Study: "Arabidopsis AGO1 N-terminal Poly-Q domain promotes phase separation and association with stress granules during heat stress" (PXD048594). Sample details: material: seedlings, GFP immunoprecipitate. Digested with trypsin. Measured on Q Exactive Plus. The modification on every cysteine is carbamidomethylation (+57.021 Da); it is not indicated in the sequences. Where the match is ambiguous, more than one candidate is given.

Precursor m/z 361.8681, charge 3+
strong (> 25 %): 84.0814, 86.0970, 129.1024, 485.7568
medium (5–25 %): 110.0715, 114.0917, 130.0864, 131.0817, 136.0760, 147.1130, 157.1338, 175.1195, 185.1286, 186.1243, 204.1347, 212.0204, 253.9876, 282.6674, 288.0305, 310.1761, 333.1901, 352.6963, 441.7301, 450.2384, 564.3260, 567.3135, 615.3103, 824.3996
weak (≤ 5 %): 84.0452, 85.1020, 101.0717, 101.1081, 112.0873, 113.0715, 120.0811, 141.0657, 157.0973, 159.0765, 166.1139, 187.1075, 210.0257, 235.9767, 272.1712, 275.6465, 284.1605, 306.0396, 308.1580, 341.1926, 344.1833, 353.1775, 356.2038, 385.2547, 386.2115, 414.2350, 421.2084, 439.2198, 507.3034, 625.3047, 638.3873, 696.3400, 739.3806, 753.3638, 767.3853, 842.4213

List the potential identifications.
LAQRPENAGK
P(correct): 0.99
Alternatives: n/a

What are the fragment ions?
86.10 imm(L/I); 129.10 y1-18; 485.76 y9^2; 84.08 imm(K-17); 204.13 y2; 147.11 y1; 157.13 a2; 450.24 y8^2; 130.09 y1-17; 185.13 b2; 441.73 y8-17^2; 615.31 y6; 186.12 y2-18; 386.21 y7^2; 112.09 imm(R-17); 84.05 imm(E-18); 356.20 internal-AQR; 101.07 imm(Q); 101.11 imm(K); 308.16 y6^2; 187.11 y2-17

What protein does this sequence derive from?
Cysteine synthase 1 (OASA1, P47998), residues 280 to 289 (other genes whose proteins hold it: 3).

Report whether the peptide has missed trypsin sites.
No missed cleavages.